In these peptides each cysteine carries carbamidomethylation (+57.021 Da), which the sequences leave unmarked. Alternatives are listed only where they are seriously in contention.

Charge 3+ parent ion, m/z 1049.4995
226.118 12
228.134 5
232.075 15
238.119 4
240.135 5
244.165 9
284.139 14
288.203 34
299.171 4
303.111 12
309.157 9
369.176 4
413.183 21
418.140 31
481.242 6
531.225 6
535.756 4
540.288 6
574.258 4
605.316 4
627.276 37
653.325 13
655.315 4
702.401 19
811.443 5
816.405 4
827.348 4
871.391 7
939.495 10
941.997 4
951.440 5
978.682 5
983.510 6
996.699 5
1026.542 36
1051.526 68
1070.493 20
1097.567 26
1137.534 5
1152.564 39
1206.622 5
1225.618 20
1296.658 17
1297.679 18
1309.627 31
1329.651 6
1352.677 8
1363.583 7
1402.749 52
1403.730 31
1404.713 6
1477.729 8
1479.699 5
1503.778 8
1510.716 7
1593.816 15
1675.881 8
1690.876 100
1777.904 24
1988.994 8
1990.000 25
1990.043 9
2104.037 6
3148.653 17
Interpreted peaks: b2 at 232.075, y2 at 288.203, b3 at 303.111, internal-SPPS at 369.176, internal-PWE at 413.183, b4 at 418.140, b5 at 531.225, y4 at 540.288, internal-PWEVD at 627.276, y7 at 811.443, y9 at 939.495, y10 at 1026.542, y11 at 1097.567, y12 at 1225.618, y13 at 1296.658, y16 at 1593.816, y17 at 1690.876, y18 at 1777.904, y20 at 1990.000
Best candidate: CAADLPWEVDPDSPPSLAQASGASALHDLR 99%
Modified residues: only the fixed ones
Molecular formula: C135H208N38O47S
Theoretical neutral mass: 3145.4775 Da
Share of listed intensity explained: 46%
Bond coverage: 16 of 29
Protein match: procollagen-proline 3-dioxygenase (JEQ12_000215, A0A6P3TIG0)
Residues: 79-108
Taxon: Ovis aries
Neutral mass: 3145.477 Da
Stretches of unproven order: C1-A2, P6-D10, P11-D12, P15-L17, G22-A23, S24-L26, H27-D28, L29-R30

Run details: Derived from Ovis aries. In a sheep model of lymphatic injury, one of two parallel hind-limb lymphatic collecting vessels was ligated while the contralateral limb served as internal control. Lymphatic muscle cells were grown out from remodeled and control vessels, pooled by leg of origin across three sheep, and compared by label-free bottom-up proteomics to assess mitochondrial dysfunction and oxidative stress. Experimental condition: material: primary lymphatic muscle cells (cultured); medium: DMEM high glucose with 10% fetal bovine serum; pooling: cells pooled from three sheep by leg of origin. Proteolysis was carried out with trypsin. What were the spectra measured on? Q Exactive.